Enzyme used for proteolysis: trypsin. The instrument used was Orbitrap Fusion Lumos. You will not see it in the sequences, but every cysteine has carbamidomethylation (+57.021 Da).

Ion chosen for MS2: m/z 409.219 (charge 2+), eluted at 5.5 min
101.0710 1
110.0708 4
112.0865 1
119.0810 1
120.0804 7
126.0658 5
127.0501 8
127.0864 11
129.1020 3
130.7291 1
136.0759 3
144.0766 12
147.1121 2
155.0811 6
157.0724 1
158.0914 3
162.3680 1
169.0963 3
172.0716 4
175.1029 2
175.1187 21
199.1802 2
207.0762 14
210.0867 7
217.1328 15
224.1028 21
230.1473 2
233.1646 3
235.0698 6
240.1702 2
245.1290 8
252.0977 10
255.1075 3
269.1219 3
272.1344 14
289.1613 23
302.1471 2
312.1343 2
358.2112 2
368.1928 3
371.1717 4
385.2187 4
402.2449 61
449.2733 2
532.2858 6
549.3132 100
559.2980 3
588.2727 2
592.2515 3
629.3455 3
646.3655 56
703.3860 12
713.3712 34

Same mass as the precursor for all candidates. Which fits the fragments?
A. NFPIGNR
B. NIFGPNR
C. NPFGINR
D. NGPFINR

Option D, NGPFINR. Tally of matched b and y ions: 3 for A, 3 for B, 4 for C and 8 for D.

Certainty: 0.99
Fragment assignments:
m/z 112.0865: immonium R-NH3
m/z 120.0804: immonium F
m/z 127.0864: internal-GP-CO
m/z 144.0766: a2
m/z 155.0811: internal-GP
m/z 158.0914: y1-NH3
m/z 172.0716: b2
m/z 175.1187: y1
m/z 217.1328: internal-PF-CO
m/z 245.1290: internal-PF
m/z 252.0977: b3-NH3
m/z 269.1219: b3
m/z 272.1344: y2-NH3
m/z 289.1613: y2
m/z 302.1471: internal-GPF
m/z 358.2112: internal-PFI
m/z 385.2187: y3-NH3
m/z 402.2449: y3
m/z 532.2858: y4-NH3
m/z 549.3132: y4
m/z 629.3455: y5-NH3
m/z 646.3655: y5
m/z 703.3860: y6